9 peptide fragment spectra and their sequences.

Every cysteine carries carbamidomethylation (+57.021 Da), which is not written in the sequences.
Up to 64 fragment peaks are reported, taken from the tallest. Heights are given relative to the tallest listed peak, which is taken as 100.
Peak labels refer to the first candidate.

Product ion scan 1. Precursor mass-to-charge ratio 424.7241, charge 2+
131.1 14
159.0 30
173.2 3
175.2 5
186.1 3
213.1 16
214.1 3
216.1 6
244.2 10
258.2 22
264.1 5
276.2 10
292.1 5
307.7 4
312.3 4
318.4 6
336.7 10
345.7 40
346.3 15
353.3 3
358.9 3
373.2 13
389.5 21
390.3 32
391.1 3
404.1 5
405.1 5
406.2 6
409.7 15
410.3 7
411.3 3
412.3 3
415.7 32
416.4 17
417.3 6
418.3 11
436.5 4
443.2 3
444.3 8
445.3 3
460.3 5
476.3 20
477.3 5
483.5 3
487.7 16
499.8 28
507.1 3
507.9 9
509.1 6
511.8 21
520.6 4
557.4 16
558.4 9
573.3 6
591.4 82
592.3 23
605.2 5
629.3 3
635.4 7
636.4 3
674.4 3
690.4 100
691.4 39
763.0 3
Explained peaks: y1 = 175.2; y2 = 276.2; y4 = 476.3; y5 = 591.4; y6 = 690.4; y6²⁺ = 345.7; b2 = 159.0; b3 = 258.2; b4 = 373.2; b5 = 460.3; b7 = 674.4; y6-H2O²⁺ = 336.7; a2 = 131.1; parent-H2O²⁺ = 415.7; y4 iso1 = 477.3; y5 iso1 = 592.3; y6 iso1 = 691.4
Ranking:
#1 SAVDSLTR (firm)
PTMs: none
Calculated mass: 847.4399 Da
Taxon: Chlamydomonas reinhardtii

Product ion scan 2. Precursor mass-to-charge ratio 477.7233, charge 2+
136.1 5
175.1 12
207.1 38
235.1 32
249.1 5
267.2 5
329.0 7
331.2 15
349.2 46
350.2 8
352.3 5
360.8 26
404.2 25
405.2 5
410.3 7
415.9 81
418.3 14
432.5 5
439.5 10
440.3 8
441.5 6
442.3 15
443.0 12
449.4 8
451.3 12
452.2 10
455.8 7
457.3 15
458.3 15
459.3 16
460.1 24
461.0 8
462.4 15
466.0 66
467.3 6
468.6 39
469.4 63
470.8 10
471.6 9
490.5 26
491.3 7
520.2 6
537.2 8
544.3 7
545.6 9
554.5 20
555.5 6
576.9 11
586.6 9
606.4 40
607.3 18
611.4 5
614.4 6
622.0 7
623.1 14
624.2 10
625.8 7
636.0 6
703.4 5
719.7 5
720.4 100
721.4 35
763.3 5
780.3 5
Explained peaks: y1 = 175.1; y3 = 331.2; y4 = 418.3; y6 = 606.4; y7 = 720.4; y7²⁺ = 360.8; y8²⁺ = 442.3; b2 = 235.1; b3 = 349.2; b5 = 537.2; b8 = 780.3; y5-H2O = 457.3; y7-NH3 = 703.4; b5-NH3 = 520.2; b8-NH3 = 763.3; a2 = 207.1; parent-H2O²⁺ = 468.6; immonium Y = 136.1; b3 iso1 = 350.2; y6 iso1 = 607.3; y7 iso1 = 721.4
Ranking:
#1 AYNMGSGVR (firm)
PTMs: none
Calculated mass: 953.4389 Da
Taxon: Chlamydomonas reinhardtii

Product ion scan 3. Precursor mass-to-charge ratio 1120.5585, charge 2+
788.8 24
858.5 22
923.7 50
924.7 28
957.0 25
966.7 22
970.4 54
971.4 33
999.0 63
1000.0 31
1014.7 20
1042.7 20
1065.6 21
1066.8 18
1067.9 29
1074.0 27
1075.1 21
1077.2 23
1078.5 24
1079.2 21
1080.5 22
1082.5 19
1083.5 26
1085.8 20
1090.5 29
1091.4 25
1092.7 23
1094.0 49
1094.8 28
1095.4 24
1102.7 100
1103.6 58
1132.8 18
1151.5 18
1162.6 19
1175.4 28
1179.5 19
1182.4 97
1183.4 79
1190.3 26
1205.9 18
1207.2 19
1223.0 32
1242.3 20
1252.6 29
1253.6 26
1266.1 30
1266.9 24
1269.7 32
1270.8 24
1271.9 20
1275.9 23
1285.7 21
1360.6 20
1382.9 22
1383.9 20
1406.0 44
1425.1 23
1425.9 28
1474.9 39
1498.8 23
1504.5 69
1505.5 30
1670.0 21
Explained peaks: y8 = 966.7; y9 = 1065.6; y11 = 1269.7; y17²⁺ = 957.0; b8 = 858.5; b11 = 1175.4; y11-NH3 = 1252.6; y11-NH3 iso1 = 1253.6; y11 iso1 = 1270.8
Ranking:
#1 IVDDKGDDLGFVTFVEELTK (good)
PTMs: none
Calculated mass: 2239.1260 Da

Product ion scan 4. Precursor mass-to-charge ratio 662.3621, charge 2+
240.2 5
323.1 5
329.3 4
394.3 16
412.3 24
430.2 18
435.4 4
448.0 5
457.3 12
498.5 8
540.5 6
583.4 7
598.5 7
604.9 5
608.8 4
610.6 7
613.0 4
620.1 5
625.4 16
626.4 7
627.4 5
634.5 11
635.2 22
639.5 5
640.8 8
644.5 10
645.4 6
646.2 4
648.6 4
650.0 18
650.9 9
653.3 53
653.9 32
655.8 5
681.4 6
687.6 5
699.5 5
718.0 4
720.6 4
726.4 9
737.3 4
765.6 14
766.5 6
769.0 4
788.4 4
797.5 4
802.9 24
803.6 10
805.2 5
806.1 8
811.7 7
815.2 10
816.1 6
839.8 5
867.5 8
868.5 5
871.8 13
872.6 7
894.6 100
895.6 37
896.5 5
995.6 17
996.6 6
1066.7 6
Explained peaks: y4 = 457.3; y6 = 625.4; y7 = 726.4; y8 = 797.5; y9 = 894.6; y10 = 995.6; y11 = 1066.7; y12²⁺ = 583.4; b4 = 329.3; b5 = 430.2; b7 = 598.5; b8 = 699.5; b10 = 867.5; b3-H2O = 240.2; b5-H2O = 412.3; b8-H2O = 681.4; parent-H2O²⁺ = 653.3; y6 iso1 = 626.4; b10 iso1 = 868.5; y9 iso1 = 895.6; y10 iso1 = 996.6
Ranking:
#1 ASVATPATPAPVNK (firm)
PTMs: none
Calculated mass: 1322.7194 Da
Taxon: Chlamydomonas reinhardtii

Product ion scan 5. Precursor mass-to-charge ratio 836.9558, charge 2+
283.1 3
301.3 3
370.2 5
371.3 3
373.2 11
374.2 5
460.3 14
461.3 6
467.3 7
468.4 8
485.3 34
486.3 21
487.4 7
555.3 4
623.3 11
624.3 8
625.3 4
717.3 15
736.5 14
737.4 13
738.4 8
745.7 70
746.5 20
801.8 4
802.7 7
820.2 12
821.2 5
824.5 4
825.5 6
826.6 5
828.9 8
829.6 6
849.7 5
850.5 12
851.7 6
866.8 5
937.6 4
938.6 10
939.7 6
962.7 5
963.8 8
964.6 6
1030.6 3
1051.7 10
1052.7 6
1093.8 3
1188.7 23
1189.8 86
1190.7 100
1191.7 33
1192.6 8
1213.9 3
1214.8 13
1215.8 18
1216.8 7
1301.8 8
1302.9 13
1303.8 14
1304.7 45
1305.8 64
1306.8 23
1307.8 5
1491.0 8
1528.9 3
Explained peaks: y3 = 373.2; y4 = 460.3; y5 = 623.3; y6 = 736.5; y8 = 962.7; y10 = 1188.7; y11 = 1303.8; b4 = 370.2; b5 = 485.3; b8 = 824.5; b9 = 937.6; b5-H2O = 467.3; b5-NH3 = 468.4
Ranking:
#1 ALGKDPEIILYSPEK (good)
PTMs: none
Calculated mass: 1671.9083 Da

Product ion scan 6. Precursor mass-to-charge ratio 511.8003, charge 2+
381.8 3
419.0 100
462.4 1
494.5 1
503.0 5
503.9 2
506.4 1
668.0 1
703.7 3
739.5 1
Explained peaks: y8²⁺ = 419.0; parent-H2O²⁺ = 503.0
Ranking:
#1 VSPPVAPVTR (good)
PTMs: none
Calculated mass: 1021.5920 Da
Taxon: Chlamydomonas reinhardtii

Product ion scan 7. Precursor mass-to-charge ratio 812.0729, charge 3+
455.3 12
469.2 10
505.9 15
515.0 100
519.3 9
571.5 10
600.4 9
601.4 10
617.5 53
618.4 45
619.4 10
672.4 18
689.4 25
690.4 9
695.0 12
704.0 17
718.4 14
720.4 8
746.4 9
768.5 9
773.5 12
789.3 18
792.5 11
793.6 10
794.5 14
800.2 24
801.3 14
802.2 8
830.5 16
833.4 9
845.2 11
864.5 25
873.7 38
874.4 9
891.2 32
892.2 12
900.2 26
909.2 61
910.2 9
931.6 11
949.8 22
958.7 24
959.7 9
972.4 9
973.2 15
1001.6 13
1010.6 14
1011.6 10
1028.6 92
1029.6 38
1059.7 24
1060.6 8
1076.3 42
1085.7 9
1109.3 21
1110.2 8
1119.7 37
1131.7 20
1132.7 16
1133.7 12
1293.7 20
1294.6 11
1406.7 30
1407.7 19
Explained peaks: y7 = 773.5; y8 = 830.5; y9 = 931.6; y10 = 1028.6; y10²⁺ = 515.0; y11²⁺ = 571.5; y18²⁺ = 845.2; y19²⁺ = 873.7; y20²⁺ = 909.2; y21²⁺ = 958.7; b5 = 519.3; b7 = 689.4; b8 = 746.4; b9 = 833.4; b15 = 1293.7; b16 = 1406.7; b16²⁺ = 704.0; b23²⁺ = 1059.7; b24²⁺ = 1109.3; y15-H2O²⁺ = 720.4; b16-H2O²⁺ = 695.0; y6 or b7-NH3 = 672.4; b7 iso1 = 690.4; y10 iso1 = 1029.6; b15 iso1 = 1294.6; b16 iso1 = 1407.7
Ranking:
#1 FVNSAVAGSGSGSGDLPTGTQQVVAK (good)
PTMs: none
Calculated mass: 2433.2136 Da
Taxon: Chlamydomonas reinhardtii

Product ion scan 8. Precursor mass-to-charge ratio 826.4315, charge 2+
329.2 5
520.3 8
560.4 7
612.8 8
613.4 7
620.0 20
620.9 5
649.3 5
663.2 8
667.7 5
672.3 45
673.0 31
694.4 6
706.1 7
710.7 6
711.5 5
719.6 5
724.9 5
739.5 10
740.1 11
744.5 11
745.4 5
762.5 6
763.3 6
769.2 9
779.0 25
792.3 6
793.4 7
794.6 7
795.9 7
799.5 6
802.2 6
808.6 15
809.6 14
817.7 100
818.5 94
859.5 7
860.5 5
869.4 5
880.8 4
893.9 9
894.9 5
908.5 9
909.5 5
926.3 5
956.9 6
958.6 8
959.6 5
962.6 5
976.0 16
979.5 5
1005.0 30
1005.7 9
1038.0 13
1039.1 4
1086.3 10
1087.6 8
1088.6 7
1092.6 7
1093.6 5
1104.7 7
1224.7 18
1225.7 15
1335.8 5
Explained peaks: y6 = 560.4; y8 = 744.5; y9 = 859.5; y10 = 958.6; y11 = 1087.6; y12 = 1224.7; b3 = 329.2; b6 = 694.4; b7 = 793.4; b8 = 908.5; b9 = 979.5; b10 = 1092.6; b13 = 1335.8; b9-NH3 = 962.6; parent-H2O²⁺ = 817.7; y8 iso1 = 745.4; y9 iso1 = 860.5; b8 iso1 = 909.5; y10 iso1 = 959.6; y11 iso1 = 1088.6; b10 iso1 = 1093.6; y12 iso1 = 1225.7
Ranking:
#1 SQLVHEVDALGGEIGK (firm)
PTMs: none
Calculated mass: 1650.8577 Da
Taxon: Chlamydomonas reinhardtii

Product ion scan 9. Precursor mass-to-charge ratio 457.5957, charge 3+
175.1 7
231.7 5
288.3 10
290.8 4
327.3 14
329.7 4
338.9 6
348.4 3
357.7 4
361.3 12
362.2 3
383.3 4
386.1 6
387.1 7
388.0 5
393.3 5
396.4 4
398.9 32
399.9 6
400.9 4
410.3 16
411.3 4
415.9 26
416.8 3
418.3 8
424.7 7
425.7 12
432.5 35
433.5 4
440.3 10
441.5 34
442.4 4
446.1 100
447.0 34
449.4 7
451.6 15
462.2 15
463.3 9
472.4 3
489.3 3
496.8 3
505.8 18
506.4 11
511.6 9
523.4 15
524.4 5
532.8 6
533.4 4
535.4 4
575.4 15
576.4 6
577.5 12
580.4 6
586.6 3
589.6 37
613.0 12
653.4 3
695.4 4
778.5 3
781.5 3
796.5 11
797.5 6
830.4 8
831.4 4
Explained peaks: y1 = 175.1; y2 = 361.3; y3 = 462.2; y4 = 575.4; y4²⁺ = 288.3; y6²⁺ = 396.4; y7²⁺ = 424.7; b4 = 410.3; b5 = 523.4; b6 = 580.4; b6²⁺ = 290.8; b7 = 695.4; b7²⁺ = 348.4; b8 = 796.5; b8²⁺ = 398.9; b10²⁺ = 505.8; y7-H2O = 830.4; y7-H2O²⁺ = 415.9; y10-H2O²⁺ = 577.5; y11-H2O²⁺ = 613.0; b8-H2O = 778.5; parent-H2O³⁺ = 451.6; y2 iso1 = 362.2; b4 iso1 = 411.3; b5 iso1 = 524.4; y4 iso1 = 576.4; b8 iso1 = 797.5
Ranking:
#1 KAPLIGDTITWR (firm)
PTMs: none
Calculated mass: 1369.7718 Da
Taxon: Chlamydomonas reinhardtii

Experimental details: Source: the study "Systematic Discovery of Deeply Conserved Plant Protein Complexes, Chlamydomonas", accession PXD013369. Sample source (organism): Chlamydomonas reinhardtii. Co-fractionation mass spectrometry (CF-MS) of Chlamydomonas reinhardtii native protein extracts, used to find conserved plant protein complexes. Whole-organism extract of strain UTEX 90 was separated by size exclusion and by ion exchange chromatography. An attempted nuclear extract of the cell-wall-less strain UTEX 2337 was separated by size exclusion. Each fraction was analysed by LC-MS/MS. Native lysis (liquid N2 grinding, freeze-thaw, NP40 buffer, sonication) or CelLytic PN nuclear extraction; SEC (BioSep-SEC-s4000) or mixed-bed ion exchange (PolyWAX-PolyWAX-PolyCAT); trypsin digestion (SP3 or in solution); C18 desalting; 75 min topspeed CID LC-MS/MS on Orbitrap Fusion or Fusion Lumos. Sample details: run type: fraction series; strain: UTEX 2337 (cell wall-less); material: whole cells; extract: nuclear extract (CelLytic PN kit); method: size exclusion fractionation (BioSep-SEC-s4000), Orbitrap Fusion; fraction: 34. Enzyme: trypsin. Fragments were measured at unit resolution, so match them within 0.5 m/z.